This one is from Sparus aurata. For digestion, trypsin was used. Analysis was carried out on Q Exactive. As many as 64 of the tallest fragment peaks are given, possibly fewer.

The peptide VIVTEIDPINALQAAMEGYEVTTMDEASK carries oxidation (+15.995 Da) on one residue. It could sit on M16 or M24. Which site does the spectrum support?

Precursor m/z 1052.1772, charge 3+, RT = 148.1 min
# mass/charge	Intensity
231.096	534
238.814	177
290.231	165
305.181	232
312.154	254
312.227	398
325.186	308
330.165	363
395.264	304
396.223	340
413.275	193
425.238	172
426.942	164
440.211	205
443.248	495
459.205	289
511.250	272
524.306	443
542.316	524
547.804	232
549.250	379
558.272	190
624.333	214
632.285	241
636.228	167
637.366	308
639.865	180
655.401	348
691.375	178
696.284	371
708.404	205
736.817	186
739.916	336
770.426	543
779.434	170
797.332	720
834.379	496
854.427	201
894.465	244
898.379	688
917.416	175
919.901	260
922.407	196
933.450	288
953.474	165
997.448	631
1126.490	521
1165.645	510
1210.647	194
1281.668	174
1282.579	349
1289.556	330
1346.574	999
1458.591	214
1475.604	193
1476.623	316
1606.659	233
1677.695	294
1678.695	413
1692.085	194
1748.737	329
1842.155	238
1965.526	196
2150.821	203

The modification resides on M24; written in full, VIVTEIDPINALQAAMEGYEVTTM(+15.99)DEASK. M24 fits y7+ at 797.332, y8+ at 898.379 and y12+ at 1346.574; the alternative, M16, fails to.

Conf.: confident, 99%
Labelled peaks:
231.10  internal TE
305.18  y3+
312.15  internal VTE-H2O
312.23  b3+
325.19  internal PIN
330.17  internal VTE
395.26  b4-H2O+
396.22  internal PINA
413.28  b4+
440.21  internal DPIN
443.25  internal IVTE
459.21  internal TEID
524.31  b5-H2O+
542.32  b5+
549.25  y5+
632.29  y6-CH4SO+
637.37  internal PINALQ
655.40  b6+
696.28  y6+
770.43  b7+
797.33  y7+
834.38  y8-CH4SO+
898.38  y8+
933.45  y9-CH4SO+
997.45  y9+
1126.49  y10+
1165.65  b11+
1282.58  y12-CH4SO+
1289.56  y11+
1346.57  y12+
1458.59  y13-NH3+
1475.60  y13+
1606.66  y14+
1677.70  y15+
1678.70  y15+ 13C
1748.74  y16+